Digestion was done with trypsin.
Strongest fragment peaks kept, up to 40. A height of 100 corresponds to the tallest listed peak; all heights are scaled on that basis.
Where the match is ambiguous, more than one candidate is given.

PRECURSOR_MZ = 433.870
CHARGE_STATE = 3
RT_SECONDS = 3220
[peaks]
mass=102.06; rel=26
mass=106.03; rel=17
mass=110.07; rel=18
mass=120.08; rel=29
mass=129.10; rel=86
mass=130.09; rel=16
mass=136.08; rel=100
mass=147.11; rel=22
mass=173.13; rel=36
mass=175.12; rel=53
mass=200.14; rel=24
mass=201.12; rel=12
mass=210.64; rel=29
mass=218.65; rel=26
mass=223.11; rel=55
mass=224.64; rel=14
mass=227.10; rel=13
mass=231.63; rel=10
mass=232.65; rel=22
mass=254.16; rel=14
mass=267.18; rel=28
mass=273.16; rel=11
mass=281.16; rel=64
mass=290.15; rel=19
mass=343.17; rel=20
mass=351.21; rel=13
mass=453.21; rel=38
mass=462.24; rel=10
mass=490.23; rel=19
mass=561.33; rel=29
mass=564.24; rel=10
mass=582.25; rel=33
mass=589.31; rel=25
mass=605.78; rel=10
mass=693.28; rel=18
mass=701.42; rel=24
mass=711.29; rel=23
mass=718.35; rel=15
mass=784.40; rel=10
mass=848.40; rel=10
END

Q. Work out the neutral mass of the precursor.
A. In daltons, 1298.588, from (m/z − 1.00728) × 3.

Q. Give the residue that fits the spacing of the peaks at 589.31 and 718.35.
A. The gap equals 129.04 and corresponds to glutamate (E), which has a residue mass of 129.04.

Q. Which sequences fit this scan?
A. ADRFVEEYDR 99%

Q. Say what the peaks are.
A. y1 = 175.12, y2 = 290.15, y3 = 453.21, y4 = 582.25, y5 = 711.29, b3 = 343.17, b5 = 589.31, b6 = 718.35, y4-H2O = 564.24, y5-H2O = 693.28, y9-H2O(2+) = 605.78, immonium E = 102.06, immonium F = 120.08, immonium Y = 136.08

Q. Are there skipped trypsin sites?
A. Yes; the enzyme missed 1, after R3.

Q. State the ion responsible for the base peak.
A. m/z 136.08 is immonium Y: the immonium ion of tyrosine.

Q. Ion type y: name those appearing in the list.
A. y1, y2, y3, y4 and y5.